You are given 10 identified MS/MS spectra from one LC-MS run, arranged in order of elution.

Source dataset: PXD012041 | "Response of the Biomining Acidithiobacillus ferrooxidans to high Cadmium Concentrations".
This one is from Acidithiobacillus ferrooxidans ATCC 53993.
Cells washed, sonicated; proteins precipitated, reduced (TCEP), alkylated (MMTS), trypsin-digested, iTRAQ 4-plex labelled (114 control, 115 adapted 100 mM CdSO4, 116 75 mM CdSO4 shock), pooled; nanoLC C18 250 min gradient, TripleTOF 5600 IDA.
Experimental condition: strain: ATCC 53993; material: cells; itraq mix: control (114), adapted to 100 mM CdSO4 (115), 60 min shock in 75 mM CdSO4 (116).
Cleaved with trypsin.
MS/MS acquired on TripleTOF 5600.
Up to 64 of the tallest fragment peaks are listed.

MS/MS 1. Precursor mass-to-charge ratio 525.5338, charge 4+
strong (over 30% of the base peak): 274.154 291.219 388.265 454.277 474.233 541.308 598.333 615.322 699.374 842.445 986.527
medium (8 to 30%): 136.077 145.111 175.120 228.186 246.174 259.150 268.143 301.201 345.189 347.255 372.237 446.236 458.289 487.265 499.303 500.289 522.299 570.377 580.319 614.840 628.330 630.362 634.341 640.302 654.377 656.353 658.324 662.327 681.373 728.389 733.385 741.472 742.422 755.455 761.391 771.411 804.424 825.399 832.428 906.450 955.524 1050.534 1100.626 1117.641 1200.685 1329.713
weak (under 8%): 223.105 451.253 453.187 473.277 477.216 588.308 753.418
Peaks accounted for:
474.233: b3
291.219: y1
454.277: y2
598.333: y4
541.308: y3
274.154: b1
699.374: y5
145.111: whole tag
345.189: b2
640.302: b5-H2O
446.236: a3
658.324: b5
522.299: b7++
755.455: PSIK(itraq4)GQ internal
580.319: y4-H2O
771.411: b6
681.373: y5-H2O
458.289: K(itraq4)GQ internal
656.353: b10-H2O++
1100.626: b8
136.077: imm. Y
570.377: PSIK(itraq4) internal
614.840: b9++
1329.713: b10
Best candidate: (itraq4)-EAEPSIK(itraq4)GQTATGSYK(itraq4)
Conf.: confident
Monoisotopic mass: 2098.1272 Da
Precursor error: -10.0 ppm
Share of listed intensity explained: 49%

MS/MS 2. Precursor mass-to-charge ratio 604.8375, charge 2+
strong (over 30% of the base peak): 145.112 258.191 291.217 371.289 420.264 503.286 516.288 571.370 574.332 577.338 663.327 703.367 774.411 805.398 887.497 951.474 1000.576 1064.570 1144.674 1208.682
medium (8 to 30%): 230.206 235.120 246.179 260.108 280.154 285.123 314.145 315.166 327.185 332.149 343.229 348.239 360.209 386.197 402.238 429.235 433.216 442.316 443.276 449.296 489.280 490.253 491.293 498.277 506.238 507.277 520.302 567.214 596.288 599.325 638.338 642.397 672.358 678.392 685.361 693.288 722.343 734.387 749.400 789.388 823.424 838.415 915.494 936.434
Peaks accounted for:
1208.682: precursor
774.411: y6-CH4SO
887.497: y7-CH4SO
145.112: whole tag
258.191: b1
291.217: y1
574.332: y4-CH4SO
420.264: y2
642.397: b5
638.338: y4
838.415: y6
442.316: b3
Best candidate: (itraq4)-IIAEAM(ox)EK(itraq4)
Conf.: fairly confident
Monoisotopic mass: 1207.6726 Da
Precursor error: -10.0 ppm
Share of listed intensity explained: 35%

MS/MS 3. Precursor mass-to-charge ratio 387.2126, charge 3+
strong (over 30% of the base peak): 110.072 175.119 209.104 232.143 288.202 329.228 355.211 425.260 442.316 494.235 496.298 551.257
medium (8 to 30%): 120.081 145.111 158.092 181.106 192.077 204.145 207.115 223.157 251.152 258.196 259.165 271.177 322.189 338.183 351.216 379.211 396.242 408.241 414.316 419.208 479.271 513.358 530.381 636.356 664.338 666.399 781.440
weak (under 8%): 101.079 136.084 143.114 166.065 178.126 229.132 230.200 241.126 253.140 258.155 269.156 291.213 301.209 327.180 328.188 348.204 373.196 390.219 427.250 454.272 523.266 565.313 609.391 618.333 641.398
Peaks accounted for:
494.235: b3
551.257: b4
496.298: y4
288.202: y2
425.260: y3
110.072: imm. H
175.119: y1
232.143: b1
209.104: AH internal
379.211: b2
145.111: whole tag
251.152: HL internal
223.157: HL-CO internal
408.241: y3-NH3
351.216: a2
204.145: a1
322.189: LAH internal
120.081: imm. F
271.177: y2-NH3
158.092: y1-NH3
666.399: y6
781.440: y7
664.338: b5
479.271: y4-NH3
609.391: y5
523.266: a4
Best candidate: (itraq4)-SFDGLAHLR
Conf.: confident
Monoisotopic mass: 1158.6267 Da
Precursor error: -9.3 ppm
Share of listed intensity explained: 68%

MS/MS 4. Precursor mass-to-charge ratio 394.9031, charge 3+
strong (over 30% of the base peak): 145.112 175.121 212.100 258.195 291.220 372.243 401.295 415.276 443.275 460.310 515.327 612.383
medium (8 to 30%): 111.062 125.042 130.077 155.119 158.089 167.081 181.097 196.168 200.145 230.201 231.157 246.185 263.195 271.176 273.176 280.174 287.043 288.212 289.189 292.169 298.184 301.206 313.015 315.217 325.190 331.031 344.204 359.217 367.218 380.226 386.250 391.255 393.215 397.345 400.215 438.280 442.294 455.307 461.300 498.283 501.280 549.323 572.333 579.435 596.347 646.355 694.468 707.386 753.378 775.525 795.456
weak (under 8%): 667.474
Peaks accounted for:
612.383: y5
372.243: b2
443.275: b3
145.112: whole tag
515.327: y4
415.276: a3
258.195: b1
175.121: y1
401.295: y3
325.190: PNI internal
271.176: y2-NH3
230.201: a1
298.184: y5-NH3++
Best candidate: (itraq4)-LNAQPNILR
Conf.: confident
Monoisotopic mass: 1181.7002 Da
Precursor error: -10.8 ppm
Share of listed intensity explained: 41%

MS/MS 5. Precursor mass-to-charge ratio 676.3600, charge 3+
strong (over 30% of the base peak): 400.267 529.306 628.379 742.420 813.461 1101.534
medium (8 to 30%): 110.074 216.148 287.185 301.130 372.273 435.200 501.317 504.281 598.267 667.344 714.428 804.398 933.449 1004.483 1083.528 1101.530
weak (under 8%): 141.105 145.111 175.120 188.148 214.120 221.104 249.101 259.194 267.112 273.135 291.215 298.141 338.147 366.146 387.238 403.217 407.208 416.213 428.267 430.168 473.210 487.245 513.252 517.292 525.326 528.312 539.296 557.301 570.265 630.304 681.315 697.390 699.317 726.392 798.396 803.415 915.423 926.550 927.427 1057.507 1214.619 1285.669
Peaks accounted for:
529.306: b4
1101.534: y9
628.379: b5
742.420: b6
400.267: b3
813.461: b7
804.398: y6
667.344: y5
287.185: b2
372.273: a3
1004.483: y8
504.281: y4
1083.528: y9-H2O
598.267: PAEHY internal
933.449: y7
435.200: PAEH internal
301.130: HY internal
501.317: a4
216.148: b1
714.428: a6
110.074: imm. H
145.111: whole tag
175.120: y1
1214.619: y10
699.317: PAEHYT internal
273.135: HY-CO internal
338.147: AEH internal
298.141: PAE internal
249.101: EH-H2O internal
267.112: EH internal
915.423: y7-H2O
926.550: b8
188.148: a1
214.120: VN internal
487.245: y4-NH3
1285.669: y11
Best candidate: (itraq4)-AALEVNALPAEHYTVER
Conf.: confident
Monoisotopic mass: 2026.0605 Da
Precursor error: -1.2 ppm
Share of listed intensity explained: 82%

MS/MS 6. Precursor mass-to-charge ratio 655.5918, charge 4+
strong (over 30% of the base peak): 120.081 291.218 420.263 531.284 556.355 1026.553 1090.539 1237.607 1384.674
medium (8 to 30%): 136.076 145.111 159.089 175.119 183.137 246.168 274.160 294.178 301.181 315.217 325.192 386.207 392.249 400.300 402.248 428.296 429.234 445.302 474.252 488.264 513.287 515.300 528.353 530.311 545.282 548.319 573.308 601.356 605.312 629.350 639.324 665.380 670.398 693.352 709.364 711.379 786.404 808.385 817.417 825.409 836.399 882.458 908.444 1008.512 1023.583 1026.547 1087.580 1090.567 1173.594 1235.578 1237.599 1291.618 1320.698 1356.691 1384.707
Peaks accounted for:
1090.539: b7
531.284: y3-NH3
291.218: y1
1384.674: b9
120.081: imm. F
1237.607: b8
420.263: y2
136.076: imm. Y
825.409: y5
1356.691: a9
711.379: y4
548.319: y3
1026.547: b7-CH4SO
488.264: b6++
402.248: y2-H2O
530.311: y3-H2O
1173.594: y17++
665.380: a3
1008.512: y7-NH3
808.385: y5-NH3
Best candidate: (itraq4)-EM(ox)K(itraq4)PGQDFFPLTVNYQEK(itraq4)
Conf.: confident
Monoisotopic mass: 2618.3416 Da
Precursor error: -1.3 ppm
Share of listed intensity explained: 45%

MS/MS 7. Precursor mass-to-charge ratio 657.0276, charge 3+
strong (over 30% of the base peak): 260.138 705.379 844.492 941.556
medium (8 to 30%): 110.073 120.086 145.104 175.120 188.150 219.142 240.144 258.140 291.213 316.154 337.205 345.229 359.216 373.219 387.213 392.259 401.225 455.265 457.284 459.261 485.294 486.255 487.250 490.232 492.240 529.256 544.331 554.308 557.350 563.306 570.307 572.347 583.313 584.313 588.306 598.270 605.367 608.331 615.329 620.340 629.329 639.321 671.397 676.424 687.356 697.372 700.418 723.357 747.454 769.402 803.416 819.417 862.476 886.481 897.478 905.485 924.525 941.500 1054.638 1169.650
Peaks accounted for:
705.379: y5
110.073: imm. H
392.259: y2
291.213: y1
886.481: b6
700.418: b5
401.225: y6-NH3++
608.331: y4
862.476: y13++
Best candidate: (itraq4)-TPPIFWQHLPTDTK(itraq4)
Conf.: confident
Monoisotopic mass: 1968.0713 Da
Precursor error: -5.2 ppm
Share of listed intensity explained: 16%

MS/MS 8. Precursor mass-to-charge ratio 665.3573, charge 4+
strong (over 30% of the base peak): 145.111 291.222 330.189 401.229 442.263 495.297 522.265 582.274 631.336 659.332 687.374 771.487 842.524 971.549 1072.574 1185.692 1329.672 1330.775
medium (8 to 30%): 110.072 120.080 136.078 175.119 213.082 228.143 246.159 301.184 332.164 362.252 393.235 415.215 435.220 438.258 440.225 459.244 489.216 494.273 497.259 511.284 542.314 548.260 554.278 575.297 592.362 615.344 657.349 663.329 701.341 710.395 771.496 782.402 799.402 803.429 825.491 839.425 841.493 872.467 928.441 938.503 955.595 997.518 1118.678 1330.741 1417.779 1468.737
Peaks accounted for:
522.265: b3
659.332: b4
842.524: y7
145.111: whole tag
631.336: a4
1330.775: y11
110.072: imm. H
175.119: y1
1118.678: y9
246.159: b1
825.491: y7-NH3
136.078: imm. Y
997.518: b7
1417.779: y12
494.273: a3
771.496: y6
120.080: imm. F
Best candidate: (itraq4)-TFEHPLQPFSPDYLAGK(itraq4)PGLR
Conf.: confident
Monoisotopic mass: 2657.4209 Da
Precursor error: -7.8 ppm
Share of listed intensity explained: 33%

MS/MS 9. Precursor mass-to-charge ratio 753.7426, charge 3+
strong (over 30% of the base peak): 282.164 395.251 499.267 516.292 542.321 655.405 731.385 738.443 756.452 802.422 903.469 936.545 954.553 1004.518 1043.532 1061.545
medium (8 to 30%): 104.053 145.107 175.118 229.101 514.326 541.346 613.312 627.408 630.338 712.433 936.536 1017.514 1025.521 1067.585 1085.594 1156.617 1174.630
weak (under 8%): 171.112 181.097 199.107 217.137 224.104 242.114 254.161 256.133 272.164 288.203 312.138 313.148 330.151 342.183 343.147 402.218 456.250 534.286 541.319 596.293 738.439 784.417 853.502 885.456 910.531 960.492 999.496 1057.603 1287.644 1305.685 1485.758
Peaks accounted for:
1061.545: y10
738.443: b5-H2O
542.321: b3
655.405: b4
802.422: y7
756.452: b5
731.385: y6
903.469: y8
395.251: b2
936.545: b7-H2O
516.292: y4
499.267: y4-NH3
1043.532: y10-H2O
1004.518: y9
954.553: b7
282.164: b1
630.338: y5
1174.630: y11
514.326: a3
627.408: a4
1156.617: y11-H2O
613.312: y5-NH3
1085.594: b8
175.118: y1
104.053: imm. M
229.101: PM internal
1067.585: b8-H2O
181.097: TP-H2O internal
313.148: TNP internal
885.456: y8-H2O
199.107: TP internal
342.183: PML internal
784.417: y7-H2O
1287.644: y12-H2O
1057.603: a8
402.218: y3-NH3
171.112: LG internal
534.286: b8-H2O++
288.203: y2
1485.758: y14-H2O
853.502: b6
Best candidate: (itraq4)-HLFITPTMLGTTATNPMLR
Conf.: confident
Monoisotopic mass: 2258.2037 Da
Precursor error: +1.0 ppm
Share of listed intensity explained: 87%

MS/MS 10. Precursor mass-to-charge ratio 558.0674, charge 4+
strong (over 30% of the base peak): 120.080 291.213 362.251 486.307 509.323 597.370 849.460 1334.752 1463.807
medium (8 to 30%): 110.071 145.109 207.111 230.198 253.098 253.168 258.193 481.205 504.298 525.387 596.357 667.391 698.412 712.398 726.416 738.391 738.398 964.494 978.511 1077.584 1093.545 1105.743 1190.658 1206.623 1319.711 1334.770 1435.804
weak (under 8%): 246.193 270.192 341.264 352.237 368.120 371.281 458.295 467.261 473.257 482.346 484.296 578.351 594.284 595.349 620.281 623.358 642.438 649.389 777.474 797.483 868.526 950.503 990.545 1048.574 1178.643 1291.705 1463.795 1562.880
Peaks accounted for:
362.251: y2
291.213: y1
486.307: b3
1334.752: b10
120.080: imm. F
509.323: y3
596.357: y4
145.109: whole tag
258.193: b1
667.391: y5
1435.804: a11
504.298: b7++
230.198: a1
738.391: b5
481.205: LDHD internal
110.071: imm. H
1463.795: b11
990.545: b7-NH3
649.389: y5-H2O
368.120: DHD internal
371.281: b2
270.192: IR internal
623.358: b4
1562.880: b12
482.346: IRVL internal
578.351: y4-H2O
Best candidate: (itraq4)-LLDHDIRVLDEVASFAK(itraq4)
Conf.: confident
Monoisotopic mass: 2228.2409 Da
Precursor error: -0.2 ppm
Share of listed intensity explained: 53%